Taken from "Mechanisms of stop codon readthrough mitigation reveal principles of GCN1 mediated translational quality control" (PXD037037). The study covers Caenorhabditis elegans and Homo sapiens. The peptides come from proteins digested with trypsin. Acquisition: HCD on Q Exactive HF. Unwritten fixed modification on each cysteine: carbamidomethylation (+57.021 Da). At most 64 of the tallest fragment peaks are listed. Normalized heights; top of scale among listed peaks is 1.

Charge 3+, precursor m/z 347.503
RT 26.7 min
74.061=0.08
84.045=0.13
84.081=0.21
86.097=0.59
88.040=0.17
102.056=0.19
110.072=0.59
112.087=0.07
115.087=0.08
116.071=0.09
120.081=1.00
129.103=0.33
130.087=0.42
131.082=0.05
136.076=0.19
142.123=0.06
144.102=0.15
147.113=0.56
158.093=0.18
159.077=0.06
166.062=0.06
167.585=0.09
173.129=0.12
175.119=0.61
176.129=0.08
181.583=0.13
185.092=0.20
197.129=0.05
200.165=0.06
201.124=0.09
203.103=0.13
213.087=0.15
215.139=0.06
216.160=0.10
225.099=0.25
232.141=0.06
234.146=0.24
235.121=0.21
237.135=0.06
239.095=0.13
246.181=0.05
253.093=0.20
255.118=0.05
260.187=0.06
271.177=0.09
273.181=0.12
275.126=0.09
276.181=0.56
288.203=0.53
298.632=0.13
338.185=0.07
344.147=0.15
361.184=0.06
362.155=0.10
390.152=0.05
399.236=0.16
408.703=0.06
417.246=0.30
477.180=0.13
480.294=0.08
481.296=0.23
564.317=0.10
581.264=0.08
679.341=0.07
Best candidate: SHHDFELR - confident
Formula: C45H65N15O14
Monoisotopic mass: 1039.4835 Da
Intensity explained: 52%
Cleavages seen: 6 of 7
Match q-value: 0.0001
Protein: ABC transporter domain-containing protein (pmp-5, H2L034)
Species: Caenorhabditis elegans
Precursor neutral mass: 1039.487 Da
Residues the ladder does not order: S1-H2
Fragment annotation:
- 175.119: y1+
- 288.203: y2+
- 417.246: y3+
- 564.317: y4+
- 679.341: y5+
- 408.703: y6++
- 225.099: b2+
- 362.155: b3+
- 181.583: b3++
- 477.180: b4+
- 239.095: b4++
- 158.093: y1-NH3+
- 271.177: y2-NH3+
- 399.236: y3-H2O+
- 344.147: b3-H2O+
- 253.093: int. HD
- 275.126: int. HH
- 390.152: int. HHD
- 84.045: Imm-E-H2O
- 86.097: Imm-L/I
- 88.040: Imm-D
- 102.056: Imm-E
- 110.072: Imm-H
- 112.087: Imm-R-NH3
- 120.081: Imm-F